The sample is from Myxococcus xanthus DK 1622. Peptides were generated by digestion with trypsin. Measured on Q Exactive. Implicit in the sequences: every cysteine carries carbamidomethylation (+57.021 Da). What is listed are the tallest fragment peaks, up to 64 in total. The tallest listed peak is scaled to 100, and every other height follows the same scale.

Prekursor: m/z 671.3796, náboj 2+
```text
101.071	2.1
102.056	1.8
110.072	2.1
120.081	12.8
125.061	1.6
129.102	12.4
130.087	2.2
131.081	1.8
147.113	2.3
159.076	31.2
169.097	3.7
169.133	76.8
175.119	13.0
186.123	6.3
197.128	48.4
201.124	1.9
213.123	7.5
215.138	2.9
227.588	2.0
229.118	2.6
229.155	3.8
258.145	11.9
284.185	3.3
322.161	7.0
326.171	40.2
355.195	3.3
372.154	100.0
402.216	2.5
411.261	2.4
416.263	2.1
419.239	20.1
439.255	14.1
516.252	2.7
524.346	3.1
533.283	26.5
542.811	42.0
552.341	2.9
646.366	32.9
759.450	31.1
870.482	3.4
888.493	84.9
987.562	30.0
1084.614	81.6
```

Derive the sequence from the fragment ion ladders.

Given a precursor m/z of 671.3796 and a charge of 2+, the neutral mass equals 1340.745 Da.

y series (read from the C-terminus; start 19.018, water plus a proton):
y1 175.119: +156.101 = R
y3 419.239: +244.120 = possibly F + P, or L/I + M (order not shown)
y4 533.283: +114.044 = N
y5 646.366: +113.083 = L/I
y6 759.450: +113.084 = L/I
y7 888.493: +129.043 = E
y8 987.562: +99.069 = V
y9 1084.614: +97.052 = P
From: last y ion; to: whole peptide (MH+); difference: 257.14 = possibly E + K, or R + T (order not shown)

b series from the N-terminal end, starting value H+ (1.007):
b2 159.076: +158.069 = possibly A + S, or G + T (order not shown)
b3 258.145: +99.069 = V
b4 355.195: +97.050 = P

Putting the steps together: <gap 158.069>VPVELLN<gap 244.120>R. This is not a full sequence. L = Leu or Ile.

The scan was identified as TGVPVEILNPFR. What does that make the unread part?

158.069: TG, 158.069 by calculation
244.120: PF, 244.121 by calculation
Total: 1340.745 Da calculated, 1340.745 Da from the precursor.

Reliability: 99%
Identified fragments: imm E = 102.056, imm F = 120.081, a2 = 131.081, b2 = 159.076, internal VP-CO = 169.133, y1 = 175.119, internal VP = 197.128, internal VE-CO = 201.124, internal VE = 229.118, b3 = 258.145, internal PVE = 326.171, b4 = 355.195, y3-NH3 = 402.216, y3 = 419.239, internal PVEI = 439.255, y4-NH3 = 516.252, y4 = 533.283, y9 2+ = 542.811, internal PVEIL = 552.341, y5 = 646.366, y6 = 759.450, y7-H2O = 870.482, y7 = 888.493, y8 = 987.562, y9 = 1084.614